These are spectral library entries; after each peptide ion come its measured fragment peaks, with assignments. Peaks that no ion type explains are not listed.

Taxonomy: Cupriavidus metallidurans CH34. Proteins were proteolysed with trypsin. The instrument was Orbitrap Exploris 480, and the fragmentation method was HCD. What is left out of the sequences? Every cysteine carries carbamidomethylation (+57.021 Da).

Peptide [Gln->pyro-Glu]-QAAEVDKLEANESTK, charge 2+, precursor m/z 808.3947
226.12 43 a3
248.16 49 y2
254.11 27 b3
335.19 42 y3
355.16 20 a4
383.16 100 b4
482.23 27 b5
510.27 22 y9^2
578.28 16 y5
649.31 22 y6
760.35 20 y7-H2O
778.36 55 y7
799.39 23 prec-H2O^2
838.42 18 b8
891.44 82 y8
1019.54 36 y9
1134.56 88 y10
Probability correct: 99%

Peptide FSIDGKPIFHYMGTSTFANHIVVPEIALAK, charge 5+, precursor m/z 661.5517
227.10 51 internal PE
235.11 39 b2
323.15 15 internal ANH
331.23 36 y3
340.19 27 internal PEI
371.23 71 y7^2
402.27 64 y4
411.22 26 internal PEIA
436.23 11 internal ANHI
463.22 20 b4
515.35 51 y5
571.80 23 b10^2
626.40 11 y6-H2O
644.40 32 y6
648.33 11 b6
653.34 26 b11^2
658.34 12 internal PIFHY
741.45 100 y7
751.36 37 b20^3
788.88 12 b14-H2O^2
789.38 54 b14-NH3^2
822.07 15 b22^3
822.41 28 b22^3 isotope
832.40 10 b15-H2O^2
840.53 15 y8
882.93 15 b16-H2O^2
930.45 10 b25^3
939.60 36 y9
1000.99 15 b18^2
1001.48 21 b18^2 isotope
1005.54 12 b9
1052.67 12 y10
1058.01 43 b19^2
1142.59 16 b10
Probability correct: 99%